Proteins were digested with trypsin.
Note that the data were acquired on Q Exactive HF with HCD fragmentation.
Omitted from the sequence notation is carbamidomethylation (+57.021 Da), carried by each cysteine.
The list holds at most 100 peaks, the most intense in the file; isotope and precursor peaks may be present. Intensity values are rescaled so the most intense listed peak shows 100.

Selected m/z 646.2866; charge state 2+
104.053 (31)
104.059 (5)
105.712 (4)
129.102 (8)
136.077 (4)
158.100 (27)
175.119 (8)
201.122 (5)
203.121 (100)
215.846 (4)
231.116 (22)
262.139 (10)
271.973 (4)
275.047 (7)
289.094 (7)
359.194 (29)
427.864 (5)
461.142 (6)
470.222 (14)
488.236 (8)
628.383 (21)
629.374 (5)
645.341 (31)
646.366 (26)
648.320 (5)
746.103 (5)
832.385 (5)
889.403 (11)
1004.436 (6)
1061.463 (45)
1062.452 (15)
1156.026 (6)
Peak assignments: 262.14 [y2+], 359.19 [y3+], 488.24 [y4+], 832.39 [y7+], 889.40 [y8+], 1004.44 [y9+], 1061.46 [y10+], 231.12 [b2+], 129.10 [y1-H2O+], 470.22 [y4-H2O+], 203.12 [a2+], 104.05 [immonium M]
Likeliest peptide: MVGDGCAIEPDK [0.99]
Modified residues: only the fixed ones
Monoisotopic mass: 1290.5584 Da
Mass error: +0.2 ppm
Share of listed intensity explained: 59%
Bonds covered: 7 of 11
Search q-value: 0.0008
Neutral mass: 1290.559 Da
Order not fixed by the main ion series: M1-V2, C6-I8, D11-K12